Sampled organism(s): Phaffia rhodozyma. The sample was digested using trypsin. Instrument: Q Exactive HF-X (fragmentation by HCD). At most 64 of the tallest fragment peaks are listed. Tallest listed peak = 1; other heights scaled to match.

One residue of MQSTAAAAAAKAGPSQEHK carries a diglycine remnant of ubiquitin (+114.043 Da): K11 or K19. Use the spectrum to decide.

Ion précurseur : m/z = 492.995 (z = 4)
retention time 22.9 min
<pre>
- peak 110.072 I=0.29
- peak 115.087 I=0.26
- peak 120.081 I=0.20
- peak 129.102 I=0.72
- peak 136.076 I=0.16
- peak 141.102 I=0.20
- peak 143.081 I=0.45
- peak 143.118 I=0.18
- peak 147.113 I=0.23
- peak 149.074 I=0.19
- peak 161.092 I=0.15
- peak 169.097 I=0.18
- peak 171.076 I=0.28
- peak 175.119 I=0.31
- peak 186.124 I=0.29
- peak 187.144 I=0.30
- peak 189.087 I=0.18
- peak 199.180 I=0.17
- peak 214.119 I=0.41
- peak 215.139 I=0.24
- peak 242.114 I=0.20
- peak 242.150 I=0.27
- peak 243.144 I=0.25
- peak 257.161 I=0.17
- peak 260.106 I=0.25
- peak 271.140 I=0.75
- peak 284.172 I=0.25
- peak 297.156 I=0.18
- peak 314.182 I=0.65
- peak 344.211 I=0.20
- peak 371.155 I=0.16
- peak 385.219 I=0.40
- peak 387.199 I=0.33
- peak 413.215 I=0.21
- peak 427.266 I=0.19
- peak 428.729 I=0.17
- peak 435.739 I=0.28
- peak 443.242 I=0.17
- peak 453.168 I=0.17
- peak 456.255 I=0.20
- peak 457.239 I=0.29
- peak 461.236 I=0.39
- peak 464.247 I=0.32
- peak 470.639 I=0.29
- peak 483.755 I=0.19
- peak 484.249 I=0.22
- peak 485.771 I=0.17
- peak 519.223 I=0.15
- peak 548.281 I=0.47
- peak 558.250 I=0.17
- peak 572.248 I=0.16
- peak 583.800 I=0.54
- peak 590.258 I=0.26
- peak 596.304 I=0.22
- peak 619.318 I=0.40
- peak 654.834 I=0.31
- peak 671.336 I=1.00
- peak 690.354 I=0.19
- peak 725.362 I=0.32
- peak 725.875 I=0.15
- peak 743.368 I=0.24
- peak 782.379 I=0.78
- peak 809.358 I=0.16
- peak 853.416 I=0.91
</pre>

The peptide is MQSTAAAAAAK[+114.0429]AGPSQEHK; the site is K11. K11 fits b14++ at 671.336, y7 at 782.379 and y8 at 853.416; the alternative, K19, fails to.

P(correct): 0.99
Assigned peaks: 147.11 (y1); 284.17 (y2); 413.22 (y3); 271.14 (y4++); 725.36 (y6); 782.38 (y7); 853.42 (y8); 548.28 (y9++); 583.80 (y10++); 619.32 (y11++); 654.83 (y12++); 690.35 (y13++); 725.88 (y14++); 484.25 (y14+++); 260.11 (b2); 519.22 (b5); 590.26 (b6); 671.34 (b14++); 129.10 (y1-H2O); 572.25 (b6-H2O); 115.09 (AA-CO internal); 143.08 (AA internal); 161.09 (ST-CO internal); 171.08 (ST-H2O internal); 189.09 (ST internal); 214.12 (AAA internal); 242.11 (GPS internal); 314.18 (AK[+114.0429] internal); 385.22 (AAK[+114.0429] internal); 456.26 (AAAK[+114.0429] internal); 110.07 (Imm-H)